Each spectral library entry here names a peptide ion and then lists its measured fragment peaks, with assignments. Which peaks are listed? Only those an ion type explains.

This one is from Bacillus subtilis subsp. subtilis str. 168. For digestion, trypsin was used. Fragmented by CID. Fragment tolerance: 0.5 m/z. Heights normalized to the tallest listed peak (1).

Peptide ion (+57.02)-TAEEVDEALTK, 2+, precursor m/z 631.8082
1116.6;0.056 <b10>
1104.5;0.039 <y10>
1033.6;1.000 <y9>
1015.6;0.114 <b9>
904.6;0.287 <y8>
902.4;0.091 <b8>
831.5;0.039 <b7>
775.7;0.238 <y7>
702.3;0.046 <b6>
676.4;0.275 <y6>
622.6;0.549 <precursor-H2O^2+>
587.4;0.160 <b5>
561.5;0.052 <y5>
488.3;0.160 <b4>
432.4;0.045 <y4>
361.3;0.039 <y3>
359.2;0.093 <b3>
248.2;0.032 <y2>
230.1;0.132 <b2>
Match confidence: strong, 85%

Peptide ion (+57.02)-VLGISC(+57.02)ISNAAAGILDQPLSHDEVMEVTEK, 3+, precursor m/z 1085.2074
1493.2;0.729 <y28^2+>
1408.2;1.000 <y26^2+>
1400.6;0.046 <y12-NH3 13C>
1399.6;0.097 <y12-NH3>
1356.8;0.052 <a14>
1284.6;0.199 <y24^2+>
1228.1;0.640 <y23^2+>
1215.9;0.053 <b12 13C>
1214.8;0.071 <b12>
1210.3;0.057 <b23^2+>
1143.6;0.042 <b11>
1127.2;0.114 <y21^2+>
1072.7;0.087 <b10>
1056.4;0.200 <y19^2+>
1020.8;0.271 <y18^2+>
992.1;0.053 <y17^2+>
879.3;0.091 <y15^2+>
527.4;0.068 <b5>
327.2;0.076 <b3>
Match confidence: strong, 85%